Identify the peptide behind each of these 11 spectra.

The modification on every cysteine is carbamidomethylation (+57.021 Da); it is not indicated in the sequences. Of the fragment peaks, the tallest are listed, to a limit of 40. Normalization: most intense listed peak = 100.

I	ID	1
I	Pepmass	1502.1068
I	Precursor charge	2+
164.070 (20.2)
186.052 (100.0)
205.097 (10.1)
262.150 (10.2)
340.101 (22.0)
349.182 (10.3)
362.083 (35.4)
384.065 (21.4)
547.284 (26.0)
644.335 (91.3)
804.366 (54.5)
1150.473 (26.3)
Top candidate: GFAGDGNLCSDIDECELGSSDCPPTSSR 90%
Modified residues: only the fixed ones
Theoretical neutral mass: 3002.1964 Da
Error: +0.9 ppm
Cleavages seen: 7 of 27
Annotation:
| m/z | ion |
|---|---|
| 262.15 | y2+ |
| 349.18 | y3+ |
| 547.28 | y5+ |
| 644.34 | y6+ |
| 804.37 | y7+ |
| 1150.47 | y11+ |
| 205.10 | b2+ |

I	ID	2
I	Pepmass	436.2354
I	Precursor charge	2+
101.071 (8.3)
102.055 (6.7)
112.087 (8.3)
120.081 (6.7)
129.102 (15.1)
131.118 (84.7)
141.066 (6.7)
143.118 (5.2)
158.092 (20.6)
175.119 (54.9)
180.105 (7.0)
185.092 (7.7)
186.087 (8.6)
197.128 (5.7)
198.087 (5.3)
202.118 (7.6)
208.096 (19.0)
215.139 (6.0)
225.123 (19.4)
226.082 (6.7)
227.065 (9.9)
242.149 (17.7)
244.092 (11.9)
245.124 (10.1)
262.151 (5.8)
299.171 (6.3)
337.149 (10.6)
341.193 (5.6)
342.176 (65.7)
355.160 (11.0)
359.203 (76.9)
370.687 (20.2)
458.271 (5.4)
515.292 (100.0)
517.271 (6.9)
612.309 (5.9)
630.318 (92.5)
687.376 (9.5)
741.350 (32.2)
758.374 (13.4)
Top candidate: LQDGVPSR 99%
Modified residues: none
Theoretical neutral mass: 870.4559 Da
Error: +0.4 ppm
Cleavages seen: 7 of 7
Annotation:
| m/z | ion |
|---|---|
| 175.12 | y1+ |
| 262.15 | y2+ |
| 359.20 | y3+ |
| 458.27 | y4+ |
| 515.29 | y5+ |
| 630.32 | y6+ |
| 758.37 | y7+ |
| 242.15 | b2+ |
| 158.09 | y1-NH3+ |
| 245.12 | y2-NH3+ |
| 341.19 | y3-H2O+ |
| 342.18 | y3-NH3+ |
| 612.31 | y6-H2O+ |
| 741.35 | y7-NH3+ |
| 370.69 | y7-H2O++ |
| 225.12 | b2-NH3+ |
| 185.09 | PS internal |
| 197.13 | VP internal |
| 244.09 | QD internal |
| 101.07 | Imm-Q |
| 112.09 | Imm-R-NH3 |

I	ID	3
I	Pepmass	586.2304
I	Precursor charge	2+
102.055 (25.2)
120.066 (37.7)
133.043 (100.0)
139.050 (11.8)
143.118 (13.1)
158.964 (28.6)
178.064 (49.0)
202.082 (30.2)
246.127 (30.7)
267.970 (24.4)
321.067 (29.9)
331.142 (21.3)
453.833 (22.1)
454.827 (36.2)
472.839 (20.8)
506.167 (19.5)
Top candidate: NSSCGLCCIT 90%
Modified residues: only the fixed ones
Theoretical neutral mass: 1170.4468 Da
Error: -0.4 ppm
Cleavages seen: 3 of 9
Annotation:
| m/z | ion |
|---|---|
| 120.07 | y1+ |
| 202.08 | b2+ |
| 506.17 | b5+ |
| 102.06 | y1-H2O+ |
| 331.14 | CGL internal |
| 133.04 | Imm-C(cam) |

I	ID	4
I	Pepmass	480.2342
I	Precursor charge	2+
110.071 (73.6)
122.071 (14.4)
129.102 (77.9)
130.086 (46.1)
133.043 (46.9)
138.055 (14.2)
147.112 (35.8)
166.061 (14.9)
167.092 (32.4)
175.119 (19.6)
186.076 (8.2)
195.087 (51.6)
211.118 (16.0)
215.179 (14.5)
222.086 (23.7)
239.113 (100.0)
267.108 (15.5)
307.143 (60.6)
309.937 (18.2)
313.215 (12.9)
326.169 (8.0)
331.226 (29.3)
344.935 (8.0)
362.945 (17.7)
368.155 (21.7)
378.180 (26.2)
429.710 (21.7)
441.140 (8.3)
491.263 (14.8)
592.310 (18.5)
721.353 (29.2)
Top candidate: THETLACK 99%
Modified residues: only the fixed ones
Theoretical neutral mass: 958.4542 Da
Error: -0.4 ppm
Cleavages seen: 7 of 7
Annotation:
| m/z | ion |
|---|---|
| 147.11 | y1+ |
| 307.14 | y2+ |
| 378.18 | y3+ |
| 491.26 | y4+ |
| 592.31 | y5+ |
| 721.35 | y6+ |
| 429.71 | y7++ |
| 239.11 | b2+ |
| 368.16 | b3+ |
| 129.10 | y1-H2O+ |
| 130.09 | y1-NH3+ |
| 211.12 | a2+ |
| 267.11 | HE internal |
| 110.07 | Imm-H |
| 133.04 | Imm-C(cam) |

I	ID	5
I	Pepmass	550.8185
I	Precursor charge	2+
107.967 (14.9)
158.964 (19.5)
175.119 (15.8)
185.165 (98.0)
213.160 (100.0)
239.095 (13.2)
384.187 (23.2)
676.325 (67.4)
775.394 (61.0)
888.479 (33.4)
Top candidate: VLIVSTSPER 90%
Modified residues: none
Theoretical neutral mass: 1099.6237 Da
Error: -1.2 ppm
Cleavages seen: 4 of 9
Annotation:
| m/z | ion |
|---|---|
| 175.12 | y1+ |
| 676.33 | y6+ |
| 775.39 | y7+ |
| 888.48 | y8+ |
| 213.16 | b2+ |
| 384.19 | y3-NH3+ |
| 185.17 | a2+ |

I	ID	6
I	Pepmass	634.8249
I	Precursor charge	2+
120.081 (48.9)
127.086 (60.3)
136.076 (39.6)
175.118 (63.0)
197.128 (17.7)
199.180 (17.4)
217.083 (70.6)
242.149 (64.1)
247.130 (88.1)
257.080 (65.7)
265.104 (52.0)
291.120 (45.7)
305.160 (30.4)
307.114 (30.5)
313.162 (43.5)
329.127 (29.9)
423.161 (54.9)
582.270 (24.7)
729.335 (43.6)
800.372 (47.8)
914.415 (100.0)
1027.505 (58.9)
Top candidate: GAILNAFEMFR 99%
Modified residues: none
Theoretical neutral mass: 1267.6383 Da
Error: -2.4 ppm
Cleavages seen: 6 of 10
Annotation:
| m/z | ion |
|---|---|
| 175.12 | y1+ |
| 582.27 | y4+ |
| 729.34 | y5+ |
| 800.37 | y6+ |
| 914.42 | y7+ |
| 1027.51 | y8+ |
| 242.15 | b3+ |
| 305.16 | y2-NH3+ |
| 120.08 | Imm-F |

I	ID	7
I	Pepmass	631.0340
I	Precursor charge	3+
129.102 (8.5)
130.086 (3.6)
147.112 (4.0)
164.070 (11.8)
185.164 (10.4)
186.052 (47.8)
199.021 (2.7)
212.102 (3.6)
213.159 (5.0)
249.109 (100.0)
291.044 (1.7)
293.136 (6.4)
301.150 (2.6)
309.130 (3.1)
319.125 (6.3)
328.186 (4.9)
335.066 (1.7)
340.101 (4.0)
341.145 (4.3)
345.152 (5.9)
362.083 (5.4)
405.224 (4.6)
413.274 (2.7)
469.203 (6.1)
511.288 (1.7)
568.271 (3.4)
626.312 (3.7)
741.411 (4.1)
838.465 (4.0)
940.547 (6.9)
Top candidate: LVDIKGDPIPNEQVLIK 90%
Modified residues: none
Theoretical neutral mass: 1890.0826 Da
Error: -1.3 ppm
Cleavages seen: 6 of 16
Annotation:
| m/z | ion |
|---|---|
| 147.11 | y1+ |
| 940.55 | y8+ |
| 213.16 | b2+ |
| 328.19 | b3+ |
| 741.41 | b7+ |
| 838.47 | b8+ |
| 129.10 | y1-H2O+ |
| 130.09 | y1-NH3+ |
| 185.16 | a2+ |

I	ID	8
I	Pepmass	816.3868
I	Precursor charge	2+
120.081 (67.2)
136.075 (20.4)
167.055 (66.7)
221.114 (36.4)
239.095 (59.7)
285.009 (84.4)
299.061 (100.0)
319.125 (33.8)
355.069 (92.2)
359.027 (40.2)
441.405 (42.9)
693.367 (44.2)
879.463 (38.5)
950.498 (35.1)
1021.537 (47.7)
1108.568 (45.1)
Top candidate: SSDSFSAASVIFSNGR 90%
Modified residues: none
Theoretical neutral mass: 1630.7587 Da
Error: +0.2 ppm
Cleavages seen: 5 of 15
Annotation:
| m/z | ion |
|---|---|
| 693.37 | y6+ |
| 879.46 | y8+ |
| 950.50 | y9+ |
| 1021.54 | y10+ |
| 1108.57 | y11+ |
| 120.08 | Imm-F |

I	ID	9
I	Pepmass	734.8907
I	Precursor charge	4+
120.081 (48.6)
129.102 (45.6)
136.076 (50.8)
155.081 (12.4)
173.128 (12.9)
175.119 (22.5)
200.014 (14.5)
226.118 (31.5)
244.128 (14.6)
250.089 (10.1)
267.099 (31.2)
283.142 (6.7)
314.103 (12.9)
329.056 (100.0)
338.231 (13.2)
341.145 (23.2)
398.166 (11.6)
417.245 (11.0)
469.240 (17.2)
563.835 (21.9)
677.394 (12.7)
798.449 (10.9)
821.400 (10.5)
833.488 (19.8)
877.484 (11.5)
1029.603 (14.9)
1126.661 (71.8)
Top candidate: DKETTVFYSITGPGADKPPVGVFIIER 90%
Modified residues: none
Theoretical neutral mass: 2935.5331 Da
Error: +0.2 ppm
Cleavages seen: 8 of 26
Annotation:
| m/z | ion |
|---|---|
| 175.12 | y1+ |
| 417.25 | y3+ |
| 677.39 | y5+ |
| 833.49 | y7+ |
| 1029.60 | y9+ |
| 1126.66 | y10+ |
| 563.84 | y10++ |
| 244.13 | b2+ |
| 821.40 | b7+ |
| 226.12 | b2-H2O+ |
| 155.08 | GP internal |
| 283.14 | GPGA internal |
| 341.15 | PGAD internal |
| 469.24 | PGADK internal |
| 120.08 | Imm-F |
| 136.08 | Imm-Y |

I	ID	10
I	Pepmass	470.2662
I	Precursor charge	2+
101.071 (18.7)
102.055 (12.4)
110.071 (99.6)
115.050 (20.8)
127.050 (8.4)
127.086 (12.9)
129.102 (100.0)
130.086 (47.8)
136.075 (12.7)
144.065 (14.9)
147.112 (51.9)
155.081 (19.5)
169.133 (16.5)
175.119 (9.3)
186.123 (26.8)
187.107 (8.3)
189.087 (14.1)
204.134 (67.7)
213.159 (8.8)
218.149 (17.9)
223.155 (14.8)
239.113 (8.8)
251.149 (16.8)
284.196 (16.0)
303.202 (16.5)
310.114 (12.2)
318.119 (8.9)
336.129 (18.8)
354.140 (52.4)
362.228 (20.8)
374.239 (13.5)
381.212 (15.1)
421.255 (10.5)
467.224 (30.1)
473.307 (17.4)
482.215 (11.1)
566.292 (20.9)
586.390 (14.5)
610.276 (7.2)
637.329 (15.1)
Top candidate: DTHLVAVGK 99%
Modified residues: none
Theoretical neutral mass: 938.5185 Da
Error: -0.7 ppm
Cleavages seen: 7 of 8
Annotation:
| m/z | ion |
|---|---|
| 147.11 | y1+ |
| 204.13 | y2+ |
| 303.20 | y3+ |
| 374.24 | y4+ |
| 473.31 | y5+ |
| 586.39 | y6+ |
| 362.23 | y7++ |
| 354.14 | b3+ |
| 467.22 | b4+ |
| 566.29 | b5+ |
| 637.33 | b6+ |
| 129.10 | y1-H2O+ |
| 130.09 | y1-NH3+ |
| 186.12 | y2-H2O+ |
| 187.11 | y2-NH3+ |
| 336.13 | b3-H2O+ |
| 189.09 | a2+ |
| 213.16 | LV internal |
| 223.16 | HL-CO internal |
| 239.11 | TH internal |
| 251.15 | HL internal |
| 284.20 | LVA internal |
| 421.26 | HLVA internal |
| 110.07 | Imm-H |

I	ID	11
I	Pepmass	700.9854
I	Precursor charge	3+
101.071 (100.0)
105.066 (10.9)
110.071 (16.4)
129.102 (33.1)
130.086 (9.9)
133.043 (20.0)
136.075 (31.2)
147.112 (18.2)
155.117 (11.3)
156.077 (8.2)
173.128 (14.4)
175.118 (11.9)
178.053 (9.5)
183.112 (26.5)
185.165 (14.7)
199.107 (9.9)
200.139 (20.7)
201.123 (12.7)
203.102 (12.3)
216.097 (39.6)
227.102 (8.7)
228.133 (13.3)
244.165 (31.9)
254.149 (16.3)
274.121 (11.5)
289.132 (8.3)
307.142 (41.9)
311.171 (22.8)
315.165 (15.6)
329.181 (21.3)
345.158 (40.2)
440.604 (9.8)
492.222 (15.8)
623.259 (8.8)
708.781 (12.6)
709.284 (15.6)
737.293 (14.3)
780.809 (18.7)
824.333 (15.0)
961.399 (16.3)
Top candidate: LSQVLSGPENDHSNMGQCK 99%
Modified residues: only the fixed ones
Theoretical neutral mass: 2099.9364 Da
Error: -1.0 ppm
Cleavages seen: 10 of 18
Annotation:
| m/z | ion |
|---|---|
| 147.11 | y1+ |
| 307.14 | y2+ |
| 492.22 | y4+ |
| 623.26 | y5+ |
| 824.33 | y7+ |
| 961.40 | y8+ |
| 708.78 | y12++ |
| 780.81 | y14++ |
| 201.12 | b2+ |
| 329.18 | b3+ |
| 129.10 | y1-H2O+ |
| 130.09 | y1-NH3+ |
| 289.13 | y2-H2O+ |
| 183.11 | b2-H2O+ |
| 311.17 | b3-H2O+ |
| 173.13 | a2+ |
| 315.17 | SQV internal |
| 101.07 | Imm-Q |
| 110.07 | Imm-H |
| 133.04 | Imm-C(cam) |
| 709.28 | y12++ M+1 |

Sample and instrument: Species sampled: Rattus norvegicus. Digestion of the proteins employed trypsin.